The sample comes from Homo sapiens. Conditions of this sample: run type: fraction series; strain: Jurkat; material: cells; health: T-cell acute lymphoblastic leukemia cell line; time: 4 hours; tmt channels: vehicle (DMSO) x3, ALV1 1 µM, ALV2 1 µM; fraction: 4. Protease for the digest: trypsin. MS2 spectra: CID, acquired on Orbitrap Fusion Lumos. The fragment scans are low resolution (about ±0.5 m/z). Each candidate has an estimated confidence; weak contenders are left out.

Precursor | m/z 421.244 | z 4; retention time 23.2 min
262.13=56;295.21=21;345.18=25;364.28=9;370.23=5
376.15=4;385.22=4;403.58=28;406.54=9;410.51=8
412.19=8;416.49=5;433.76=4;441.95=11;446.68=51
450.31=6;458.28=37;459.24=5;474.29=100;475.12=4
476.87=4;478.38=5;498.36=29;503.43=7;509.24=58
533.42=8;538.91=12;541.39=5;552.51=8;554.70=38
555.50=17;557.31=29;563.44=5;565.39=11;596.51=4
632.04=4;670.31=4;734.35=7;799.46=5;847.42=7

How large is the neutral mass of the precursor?
Applying (m/z − 1.00728) × 4 yields 1680.947 Da.

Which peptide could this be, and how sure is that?
[+229.1629]-DLVIERPRPDSR [very high, 99%]

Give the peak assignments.
262.13 (y2+ +SR), 474.29 (y4+ +PD), 364.28 (y6++ +PR), 295.21 (y7+++ +R), 563.44 (y9++ +IE), 446.68 (y11+++ +LV), 345.18 (b1+ +[+229.1629]-D), 458.28 (b2+ +L), 557.31 (b3+ +V), 670.31 (b4+ +I), 799.46 (b5+ +E), 478.38 (b6++ +R), 459.24 (b2+ isotope), 475.12 (y4+ isotope)

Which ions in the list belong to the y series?
y2, y4, y6, y7, y9 and y11.

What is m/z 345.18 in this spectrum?
The ion observed at m/z 345.18 is b1+. It represents the first residue (D), charge 1+.

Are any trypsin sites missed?
It has none.